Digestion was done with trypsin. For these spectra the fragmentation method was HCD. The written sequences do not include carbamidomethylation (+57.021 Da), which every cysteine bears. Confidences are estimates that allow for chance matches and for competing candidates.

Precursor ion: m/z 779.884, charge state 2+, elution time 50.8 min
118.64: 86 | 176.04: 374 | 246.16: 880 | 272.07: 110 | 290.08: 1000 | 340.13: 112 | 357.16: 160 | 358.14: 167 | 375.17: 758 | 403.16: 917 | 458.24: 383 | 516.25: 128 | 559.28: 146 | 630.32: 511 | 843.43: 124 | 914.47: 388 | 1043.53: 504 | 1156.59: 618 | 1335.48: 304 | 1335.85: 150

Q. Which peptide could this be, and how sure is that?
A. [Formyl]-M[Oxidation]NIIEANVATPDAR (0.90)

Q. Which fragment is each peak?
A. 176.04 = b1, 246.16 = y2, 272.07 = b2-H2O, 290.08 = b2, 375.17 = a3, 403.16 = b3, 458.24 = y4, 516.25 = b4, 559.28 = y5, 630.32 = y6, 843.43 = y8, 914.47 = y9, 1043.53 = y10, 1156.59 = y11

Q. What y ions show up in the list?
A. y2, y4, y5, y6, y8, y9, y10 and y11.